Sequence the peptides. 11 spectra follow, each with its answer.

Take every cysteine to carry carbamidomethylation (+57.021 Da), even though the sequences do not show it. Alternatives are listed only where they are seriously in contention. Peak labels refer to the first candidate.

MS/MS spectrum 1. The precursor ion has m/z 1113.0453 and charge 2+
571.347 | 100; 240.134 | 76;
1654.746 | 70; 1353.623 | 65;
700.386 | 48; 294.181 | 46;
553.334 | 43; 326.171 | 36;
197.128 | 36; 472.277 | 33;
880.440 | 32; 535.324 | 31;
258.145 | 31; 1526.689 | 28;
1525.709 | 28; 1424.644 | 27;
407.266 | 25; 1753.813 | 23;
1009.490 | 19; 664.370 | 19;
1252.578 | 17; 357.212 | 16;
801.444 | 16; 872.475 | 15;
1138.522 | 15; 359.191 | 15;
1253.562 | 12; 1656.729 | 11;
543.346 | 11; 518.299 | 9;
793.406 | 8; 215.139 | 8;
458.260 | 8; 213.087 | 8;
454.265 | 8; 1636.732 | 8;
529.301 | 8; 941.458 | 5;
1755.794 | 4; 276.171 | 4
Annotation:
197.128: b(2)-H2O+
215.139: b(2)+
240.134: int. EK-H2O
258.145: int. EK
276.171: y(2)-H2O+
294.181: y(2)+
326.171: b(3)-H2O+
357.212: int. EKV
359.191: int. TEK
407.266: y(3)+
454.265: b(4)-H2O+
458.260: int. TEKV
472.277: b(4)+
518.299: y(4)-NH3+
535.324: y(4)+
553.334: b(5)-H2O+
571.347: b(5)+
664.370: y(5)+
700.386: b(6)+
793.406: y(6)+
801.444: b(7)+
872.475: b(8)+
880.440: y(7)+
941.458: y(16)++
1009.490: y(8)+
1138.522: y(9)+
1252.578: y(10)+
1353.623: y(11)+
1424.644: y(12)+
1525.709: y(13)+
1636.732: y(14)-H2O+
1654.746: y(14)+
1753.813: y(15)+
Putative IDs: {"LTEKVETATNEESEEQLFK": 0.99}
Calculated mass: 2224.0747 Da
Precursor neutral mass: 2224.076 Da

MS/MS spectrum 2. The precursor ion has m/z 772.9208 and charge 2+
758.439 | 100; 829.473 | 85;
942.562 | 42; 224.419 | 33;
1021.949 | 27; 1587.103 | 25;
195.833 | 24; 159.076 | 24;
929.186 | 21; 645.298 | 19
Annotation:
159.076: b(2)+
758.439: y(8)+
829.473: y(9)+
942.562: y(10)+
Putative IDs: {"SATGSQAIAPATIAASK": 0.90}
Calculated mass: 1543.8206 Da
Precursor neutral mass: 1543.827 Da

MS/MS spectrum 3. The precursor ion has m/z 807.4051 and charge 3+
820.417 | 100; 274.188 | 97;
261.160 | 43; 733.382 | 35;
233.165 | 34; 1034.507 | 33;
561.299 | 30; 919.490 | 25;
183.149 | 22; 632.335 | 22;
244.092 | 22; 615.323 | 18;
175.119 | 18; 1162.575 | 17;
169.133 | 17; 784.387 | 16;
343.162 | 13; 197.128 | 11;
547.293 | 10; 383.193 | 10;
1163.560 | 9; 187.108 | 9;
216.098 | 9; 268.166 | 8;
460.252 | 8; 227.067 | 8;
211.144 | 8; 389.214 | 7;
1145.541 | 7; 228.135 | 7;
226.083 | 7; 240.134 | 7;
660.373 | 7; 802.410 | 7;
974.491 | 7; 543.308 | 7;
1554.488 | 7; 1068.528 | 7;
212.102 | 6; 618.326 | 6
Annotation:
175.119: y(1)+
187.108: int. VS
216.098: int. SQ
228.135: int. VQ
233.165: a(2)+
244.092: int. QD
261.160: b(2)+
274.188: y(2)+
343.162: int. VQD
389.214: y(3)+
460.252: y(4)+
547.293: b(5)+
561.299: y(5)+
632.335: y(6)+
660.373: b(6)+
733.382: y(7)+
802.410: y(8)-H2O+
820.417: y(8)+
919.490: y(9)+
974.491: b(10)+
1034.507: y(10)+
1145.541: y(11)-NH3+
1162.575: y(11)+
Putative IDs: {"LFASQLADAGAGGVQDVSTATADVR": 0.99}
Calculated mass: 2419.1979 Da
Precursor neutral mass: 2419.193 Da

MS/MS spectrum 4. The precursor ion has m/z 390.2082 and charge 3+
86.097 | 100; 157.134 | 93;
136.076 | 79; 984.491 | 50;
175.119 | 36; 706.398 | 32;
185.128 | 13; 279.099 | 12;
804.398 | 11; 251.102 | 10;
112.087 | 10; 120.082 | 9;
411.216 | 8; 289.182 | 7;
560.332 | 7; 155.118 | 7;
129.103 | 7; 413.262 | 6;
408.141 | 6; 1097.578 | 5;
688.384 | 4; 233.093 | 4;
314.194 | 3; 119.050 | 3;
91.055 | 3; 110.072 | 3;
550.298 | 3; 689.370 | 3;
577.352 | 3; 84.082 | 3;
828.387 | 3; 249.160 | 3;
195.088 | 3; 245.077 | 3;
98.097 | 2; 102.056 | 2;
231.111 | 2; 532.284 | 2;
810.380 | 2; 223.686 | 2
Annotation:
86.097: immonium L/I
102.056: immonium E
112.087: immonium R-NH3
120.082: immonium F
136.076: immonium Y
157.134: a(2)+
175.119: y(1)+
185.128: b(2)+
245.077: int. DE
251.102: int. YD-CO
279.099: int. YD
289.182: y(4)++
314.194: y(2)-NH3+
408.141: int. YDE
411.216: y(6)++
413.262: y(3)-NH3+
532.284: int. EFVR
560.332: y(4)-NH3+
577.352: y(4)+
688.384: y(5)-H2O+
689.370: y(5)-NH3+
706.398: y(5)+
804.398: y(6)-NH3+
984.491: y(7)+
1097.578: y(8)+
Putative IDs: {"ALYDEFVRR": 0.99}
Calculated mass: 1167.6037 Da
Precursor neutral mass: 1167.603 Da

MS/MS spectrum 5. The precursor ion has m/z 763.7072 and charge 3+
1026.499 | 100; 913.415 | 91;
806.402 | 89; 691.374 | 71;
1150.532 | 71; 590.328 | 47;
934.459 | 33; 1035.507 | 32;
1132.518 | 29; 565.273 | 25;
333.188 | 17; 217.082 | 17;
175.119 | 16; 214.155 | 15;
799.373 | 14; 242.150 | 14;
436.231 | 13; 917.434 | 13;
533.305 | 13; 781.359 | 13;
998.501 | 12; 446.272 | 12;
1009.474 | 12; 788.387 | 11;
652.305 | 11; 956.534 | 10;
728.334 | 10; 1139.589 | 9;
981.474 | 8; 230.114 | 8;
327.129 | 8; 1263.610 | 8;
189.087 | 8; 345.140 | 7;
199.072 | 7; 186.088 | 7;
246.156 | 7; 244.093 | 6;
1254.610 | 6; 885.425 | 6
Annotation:
175.119: y(1)+
186.088: b(2)+
189.087: int. ES-CO
199.072: int. ES-H2O
217.082: int. ES
230.114: int. TQ
244.093: int. QD
246.156: y(2)+
327.129: int. DTQ-H2O
333.188: y(3)+
345.140: int. DTQ
436.231: b(4)+
446.272: y(4)+
533.305: y(5)+
565.273: b(5)+
590.328: y(6)+
652.305: b(6)+
691.374: y(7)+
781.359: b(7)-H2O+
788.387: y(8)-H2O+
799.373: b(7)+
806.402: y(8)+
885.425: a(8)+
913.415: b(8)+
917.434: y(9)-NH3+
934.459: y(9)+
998.501: a(9)+
1009.474: b(9)-NH3+
1026.499: b(9)+
1035.507: y(10)+
1132.518: y(11)-H2O+
1139.589: b(10)+
1150.532: y(11)+
1254.610: b(11)+
1263.610: y(12)+
Putative IDs: {"ANIHESFNLIDTQDTGSLSAR": 0.99}
Calculated mass: 2288.1033 Da
Precursor neutral mass: 2288.100 Da

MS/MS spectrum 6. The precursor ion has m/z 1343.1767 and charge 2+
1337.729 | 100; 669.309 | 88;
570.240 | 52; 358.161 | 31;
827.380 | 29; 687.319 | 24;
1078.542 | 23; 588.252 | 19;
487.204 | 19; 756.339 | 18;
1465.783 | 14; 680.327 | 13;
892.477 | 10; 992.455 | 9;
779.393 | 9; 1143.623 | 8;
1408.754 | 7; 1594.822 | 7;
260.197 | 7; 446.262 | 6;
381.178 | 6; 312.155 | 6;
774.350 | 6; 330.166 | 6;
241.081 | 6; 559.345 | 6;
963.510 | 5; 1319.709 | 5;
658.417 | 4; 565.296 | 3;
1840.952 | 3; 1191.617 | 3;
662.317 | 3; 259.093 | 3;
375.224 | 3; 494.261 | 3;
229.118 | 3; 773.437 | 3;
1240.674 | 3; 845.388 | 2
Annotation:
229.118: int. EV
241.081: b(2)-H2O+
259.093: b(2)+
260.197: y(2)+
330.166: a(3)+
358.161: b(3)+
375.224: y(3)+
381.178: int. PPGE
446.262: y(4)+
487.204: b(4)+
494.261: int. PPGEL
559.345: y(5)+
565.296: int. PPGELA
570.240: b(5)-H2O+
588.252: b(5)+
658.417: y(6)+
669.309: b(6)-H2O+
687.319: b(6)+
756.339: b(7)-H2O+
773.437: y(7)+
774.350: b(7)+
827.380: b(8)-H2O+
845.388: b(8)+
992.455: b(9)+
1143.623: y(11)+
1240.674: y(12)+
1319.709: y(13)-H2O+
1337.729: y(13)+
1408.754: y(14)+
1465.783: y(15)+
1594.822: y(16)+
1840.952: y(18)+
Putative IDs: {"[Acetyl]-SEVETVSAFVEGAPPGELADVIADIK": 0.99}
Calculated mass: 2684.3433 Da
Precursor neutral mass: 2684.339 Da

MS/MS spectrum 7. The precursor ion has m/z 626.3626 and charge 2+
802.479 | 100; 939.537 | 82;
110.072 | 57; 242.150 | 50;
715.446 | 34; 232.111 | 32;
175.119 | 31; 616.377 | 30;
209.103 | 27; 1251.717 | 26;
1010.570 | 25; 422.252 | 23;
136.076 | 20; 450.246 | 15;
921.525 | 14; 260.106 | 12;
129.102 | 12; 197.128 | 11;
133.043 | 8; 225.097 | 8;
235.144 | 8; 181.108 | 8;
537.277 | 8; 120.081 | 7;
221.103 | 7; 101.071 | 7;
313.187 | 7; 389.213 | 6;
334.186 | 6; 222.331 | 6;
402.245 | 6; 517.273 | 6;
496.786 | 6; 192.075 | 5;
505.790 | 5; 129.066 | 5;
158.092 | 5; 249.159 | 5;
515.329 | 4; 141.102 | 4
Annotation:
101.071: a(2)+
110.072: immonium H
129.066: b(2)+
158.092: y(1)-NH3+
175.119: y(1)+
181.108: int. AH-CO
209.103: int. AH
225.097: int. HS
242.150: b(3)+
313.187: b(4)+
402.245: y(3)+
422.252: a(5)+
450.246: b(5)+
496.786: y(9)-H2O++
505.790: y(9)++
515.329: y(4)+
537.277: b(6)+
616.377: y(5)+
715.446: y(6)+
802.479: y(7)+
921.525: y(8)-H2O+
939.537: y(8)+
1010.570: y(9)+
1251.717: precursor+
Putative IDs: {"GAIAHSVTIQVR": 0.99}
Calculated mass: 1250.7095 Da
Precursor neutral mass: 1250.711 Da

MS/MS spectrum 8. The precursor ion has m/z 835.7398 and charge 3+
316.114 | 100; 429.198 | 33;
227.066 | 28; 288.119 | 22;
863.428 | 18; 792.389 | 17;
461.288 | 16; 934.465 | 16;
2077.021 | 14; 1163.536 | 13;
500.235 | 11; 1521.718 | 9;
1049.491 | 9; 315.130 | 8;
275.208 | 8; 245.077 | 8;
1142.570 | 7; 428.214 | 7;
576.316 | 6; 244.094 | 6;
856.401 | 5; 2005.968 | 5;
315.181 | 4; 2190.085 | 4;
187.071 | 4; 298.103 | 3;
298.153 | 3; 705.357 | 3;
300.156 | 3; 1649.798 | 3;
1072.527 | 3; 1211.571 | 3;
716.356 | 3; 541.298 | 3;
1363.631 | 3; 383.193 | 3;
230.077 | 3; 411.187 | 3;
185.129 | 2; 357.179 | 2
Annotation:
185.129: int. AL
187.071: int. DA
227.066: b(2)-H2O+
230.077: int. ND
244.094: int. DQ
245.077: b(2)+
275.208: y(2)+
288.119: a(3)+
298.103: b(3)-H2O+
300.156: int. DAL
315.130: int. ADQ
315.181: int. WK
316.114: b(3)+
357.179: int. DQL
411.187: b(4)-H2O+
428.214: int. LADQ
429.198: b(4)+
461.288: y(3)+
500.235: b(5)+
576.316: y(4)+
705.357: y(5)+
792.389: y(6)+
856.401: b(8)+
863.428: y(7)+
934.465: y(8)+
1049.491: y(9)+
1142.570: b(11)+
1163.536: y(10)+
1521.718: y(14)+
2005.968: y(18)+
2077.021: y(19)+
2190.085: y(20)+
Putative IDs: {"[Acetyl]-SDALADQLKGTSLNDAASEDWKK": 0.99}
Calculated mass: 2504.2031 Da
Precursor neutral mass: 2504.198 Da

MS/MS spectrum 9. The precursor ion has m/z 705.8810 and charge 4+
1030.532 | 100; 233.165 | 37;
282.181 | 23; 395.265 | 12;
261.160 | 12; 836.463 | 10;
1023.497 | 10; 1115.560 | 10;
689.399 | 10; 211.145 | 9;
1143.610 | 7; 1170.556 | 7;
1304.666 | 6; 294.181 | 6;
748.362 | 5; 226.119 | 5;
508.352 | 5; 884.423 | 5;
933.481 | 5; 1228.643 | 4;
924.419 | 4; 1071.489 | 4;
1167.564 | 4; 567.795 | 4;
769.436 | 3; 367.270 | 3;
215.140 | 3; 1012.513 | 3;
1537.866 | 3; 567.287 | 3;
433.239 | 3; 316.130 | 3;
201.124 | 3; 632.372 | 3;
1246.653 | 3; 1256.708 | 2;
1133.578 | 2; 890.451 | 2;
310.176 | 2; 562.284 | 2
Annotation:
201.124: y(2)-NH3+
211.145: int. PL
233.165: a(2)+
261.160: b(2)+
282.181: int. PLA
316.130: int. WE
395.265: int. PLAL
433.239: y(5)+
508.352: int. PLALI
562.284: y(6)+
748.362: y(7)+
769.436: y(15)++
933.481: y(9)+
1012.513: y(10)-H2O+
1030.532: y(10)+
1071.489: b(10)+
1143.610: y(11)+
1256.708: y(12)+
1537.866: y(15)+
Putative IDs: {"IFGPEM[Oxidation]HVSGIVPLALIPGKWEASGAK": 0.90}
Calculated mass: 2819.5044 Da
Precursor neutral mass: 2819.495 Da

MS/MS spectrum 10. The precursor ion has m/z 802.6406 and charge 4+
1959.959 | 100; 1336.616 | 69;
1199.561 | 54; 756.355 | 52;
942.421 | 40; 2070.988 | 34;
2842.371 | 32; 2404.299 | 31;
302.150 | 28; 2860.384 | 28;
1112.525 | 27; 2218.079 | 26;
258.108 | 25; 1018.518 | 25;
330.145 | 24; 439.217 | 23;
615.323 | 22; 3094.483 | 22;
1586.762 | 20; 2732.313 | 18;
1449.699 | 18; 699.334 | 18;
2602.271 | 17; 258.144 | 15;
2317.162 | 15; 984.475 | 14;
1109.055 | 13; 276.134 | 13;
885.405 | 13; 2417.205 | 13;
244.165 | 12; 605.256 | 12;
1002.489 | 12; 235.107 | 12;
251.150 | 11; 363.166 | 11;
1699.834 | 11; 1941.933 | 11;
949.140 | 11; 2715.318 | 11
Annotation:
235.107: int. SF
251.150: int. LH
258.108: int. QE
258.144: y(2)-H2O+
276.134: int. FQ
330.145: b(3)-H2O+
363.166: int. SFQ
439.217: y(3)+
605.256: b(5)+
699.334: y(5)+
756.355: y(6)+
885.405: y(7)+
942.421: y(8)+
1109.055: y(19)++
1112.525: y(10)+
1199.561: y(11)+
1336.616: y(12)+
1449.699: y(13)+
1586.762: y(14)+
1699.834: y(15)+
1941.933: y(17)-H2O+
1959.959: y(17)+
2070.988: y(18)-H2O+
2417.205: y(21)+
2715.318: y(23)-NH3+
2732.313: y(23)+
2842.371: y(24)-H2O+
2860.384: y(24)+
3094.483: y(26)+
Putative IDs: {"[Acetyl]-ASFQEWTVKEPYLHLHSGLGEGPYYEK": 0.99}
Calculated mass: 3206.5349 Da
Precursor neutral mass: 3206.533 Da

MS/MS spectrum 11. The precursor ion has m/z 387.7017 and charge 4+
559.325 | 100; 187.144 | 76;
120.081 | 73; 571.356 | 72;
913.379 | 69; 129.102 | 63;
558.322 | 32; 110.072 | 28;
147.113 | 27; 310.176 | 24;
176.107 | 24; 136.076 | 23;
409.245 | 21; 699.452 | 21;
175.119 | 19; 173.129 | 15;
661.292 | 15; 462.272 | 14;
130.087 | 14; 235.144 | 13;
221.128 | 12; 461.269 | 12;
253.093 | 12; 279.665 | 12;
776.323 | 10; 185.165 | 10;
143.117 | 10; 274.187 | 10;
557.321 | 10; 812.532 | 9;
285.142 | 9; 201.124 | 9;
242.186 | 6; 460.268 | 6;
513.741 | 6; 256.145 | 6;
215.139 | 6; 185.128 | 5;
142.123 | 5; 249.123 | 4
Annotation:
110.072: immonium H
129.102: y(1)-H2O+
130.087: y(1)-NH3+
136.076: immonium Y
147.113: y(1)+
253.093: b(2)+
310.176: y(2)+
409.245: y(3)+
513.741: b(8)++
913.379: b(7)+
Putative IDs: {"HDYRPEDLIVYK": 0.99}
Calculated mass: 1546.7780 Da
Precursor neutral mass: 1546.778 Da

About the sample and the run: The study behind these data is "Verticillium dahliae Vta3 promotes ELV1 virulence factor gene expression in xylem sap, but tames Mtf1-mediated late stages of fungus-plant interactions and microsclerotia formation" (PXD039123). organism=Verticillium dahliae JR2. The digesting enzyme was trypsin. The data come from Q Exactive HF. Fragment m/z values are singly charged equivalents where a charge could be assigned, and as recorded otherwise.